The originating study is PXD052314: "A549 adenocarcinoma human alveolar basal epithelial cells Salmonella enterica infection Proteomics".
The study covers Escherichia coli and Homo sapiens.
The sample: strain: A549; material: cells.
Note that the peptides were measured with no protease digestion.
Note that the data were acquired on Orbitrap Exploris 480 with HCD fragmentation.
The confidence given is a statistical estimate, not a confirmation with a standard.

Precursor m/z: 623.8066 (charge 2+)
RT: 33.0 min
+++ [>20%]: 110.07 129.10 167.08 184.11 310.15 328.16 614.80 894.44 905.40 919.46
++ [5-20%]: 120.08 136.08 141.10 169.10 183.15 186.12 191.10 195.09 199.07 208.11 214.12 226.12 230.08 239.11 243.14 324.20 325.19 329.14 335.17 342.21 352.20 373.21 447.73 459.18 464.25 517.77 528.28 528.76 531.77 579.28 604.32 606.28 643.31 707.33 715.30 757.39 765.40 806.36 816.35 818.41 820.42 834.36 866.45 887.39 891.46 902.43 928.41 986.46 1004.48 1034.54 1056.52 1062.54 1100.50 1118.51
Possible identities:
1. KNVADDYIHTA (prob. 0.99)
Chemical formula: C54H83N15O19 | Calculated monoisotopic mass: 1245.5990 Da | Precursor error: -0.3 ppm | Matched intensity: 54% | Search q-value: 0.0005 | Source protein: Sorting nexin-5 (SNX5, Q9Y5X3) | Neutral mass: 1245.599 Da
Annotated peaks:
  110.07 H immonium
  136.08 Y immonium
  186.12 int. NV-CO
  191.10 y2
  214.12 int. NV
  226.12 b2-NH3
  239.11 int. HT
  243.14 b2
  310.15 y3-H2O
  324.20 b3-H2O
  325.19 b3-NH3
  328.16 y3
  342.21 b3
  352.20 int. IHT
  528.28 b5
  528.76 b9^2
  579.28 b10^2
  614.80 parent-H2O^2
  643.31 b6
  806.36 b7
  816.35 y7-H2O
  834.36 y7
  887.39 y8-H2O
  891.46 a8
  902.43 b8-NH3
  905.40 y8
  919.46 b8
  986.46 y9-H2O
  1004.48 y9
  1056.52 b9
  1100.50 y10-H2O
  1118.51 y10